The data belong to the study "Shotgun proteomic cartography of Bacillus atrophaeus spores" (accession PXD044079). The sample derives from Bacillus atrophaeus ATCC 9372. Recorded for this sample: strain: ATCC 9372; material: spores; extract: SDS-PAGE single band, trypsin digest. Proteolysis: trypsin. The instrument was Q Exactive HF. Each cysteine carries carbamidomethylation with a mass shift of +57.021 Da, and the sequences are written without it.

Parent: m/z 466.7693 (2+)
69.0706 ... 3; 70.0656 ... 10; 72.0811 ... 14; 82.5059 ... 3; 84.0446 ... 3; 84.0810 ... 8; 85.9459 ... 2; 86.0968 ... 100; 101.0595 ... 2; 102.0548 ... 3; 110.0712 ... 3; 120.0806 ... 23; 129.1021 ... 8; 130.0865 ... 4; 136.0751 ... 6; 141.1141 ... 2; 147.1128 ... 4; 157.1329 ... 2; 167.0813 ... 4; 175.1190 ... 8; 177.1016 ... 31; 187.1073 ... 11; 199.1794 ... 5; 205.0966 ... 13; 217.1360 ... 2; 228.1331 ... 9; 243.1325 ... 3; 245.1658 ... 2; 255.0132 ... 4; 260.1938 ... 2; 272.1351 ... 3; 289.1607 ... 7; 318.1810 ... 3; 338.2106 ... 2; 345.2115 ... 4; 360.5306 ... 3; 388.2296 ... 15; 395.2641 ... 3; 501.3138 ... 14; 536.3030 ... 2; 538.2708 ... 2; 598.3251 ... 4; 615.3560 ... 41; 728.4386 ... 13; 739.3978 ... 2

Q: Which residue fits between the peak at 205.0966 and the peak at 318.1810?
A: Gap of 113.0844 observed, consistent with residue mass 113.0841 for leucine or isoleucine (L/I).

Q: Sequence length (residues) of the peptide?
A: Its length is 8 residues.

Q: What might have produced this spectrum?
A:
1. GFINLVNR: 99%

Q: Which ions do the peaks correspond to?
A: imm. V 72.0811 | imm. L/I 86.0968 | imm. F 120.0806 | y1 175.1190 | a2 177.1016 | b2 205.0966 | int. IN 228.1331 | y2-NH3 272.1351 | y2 289.1607 | b3 318.1810 | y3 388.2296 | y4 501.3138 | y5-NH3 598.3251 | y5 615.3560 | y6 728.4386

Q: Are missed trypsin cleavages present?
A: None.

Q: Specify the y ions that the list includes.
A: y1, y2, y3, y4, y5 and y6.

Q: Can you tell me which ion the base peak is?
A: Assignment for m/z 86.0968: imm. L/I, i.e. the immonium ion of leucine or isoleucine.